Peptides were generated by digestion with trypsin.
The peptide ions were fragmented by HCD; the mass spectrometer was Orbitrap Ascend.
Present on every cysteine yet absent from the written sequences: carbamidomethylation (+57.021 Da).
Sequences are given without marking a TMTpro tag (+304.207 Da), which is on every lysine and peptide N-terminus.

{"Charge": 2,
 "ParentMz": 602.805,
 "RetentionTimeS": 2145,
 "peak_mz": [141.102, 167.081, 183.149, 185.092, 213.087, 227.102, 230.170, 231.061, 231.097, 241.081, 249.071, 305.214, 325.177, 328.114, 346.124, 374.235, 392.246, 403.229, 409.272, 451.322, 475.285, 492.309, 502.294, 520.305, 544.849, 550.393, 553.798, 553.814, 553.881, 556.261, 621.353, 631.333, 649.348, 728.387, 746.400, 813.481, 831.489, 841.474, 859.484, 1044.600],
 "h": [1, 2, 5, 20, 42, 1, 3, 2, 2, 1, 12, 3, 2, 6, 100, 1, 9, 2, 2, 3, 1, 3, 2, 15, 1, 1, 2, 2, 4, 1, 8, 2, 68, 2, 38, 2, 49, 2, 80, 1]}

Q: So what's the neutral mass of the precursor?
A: Subtract 1.00728 from the m/z and multiply the result by 2: 1203.595 Da.

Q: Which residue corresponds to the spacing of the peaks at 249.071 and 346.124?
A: The residue matching the gap of 97.053 is proline (P), residue mass 97.053.

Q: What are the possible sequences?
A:
1. SQEPIPDD: 90%
2. SQEPLPDD: 5%

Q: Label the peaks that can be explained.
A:
ion	m/z
y2	249.07
y3	346.12
y5	556.26
b1	392.25
b2	520.31
b3	649.35
b4	746.40
b5	859.48
y2-H2O	231.06
y3-H2O	328.11
b2-H2O	502.29
b3-H2O	631.33
b4-H2O	728.39
b5-H2O	841.47
a2	492.31
a3	621.35
a5	831.49
int PD-CO	185.09
int PD	213.09
int EP	227.10
whole tag	305.21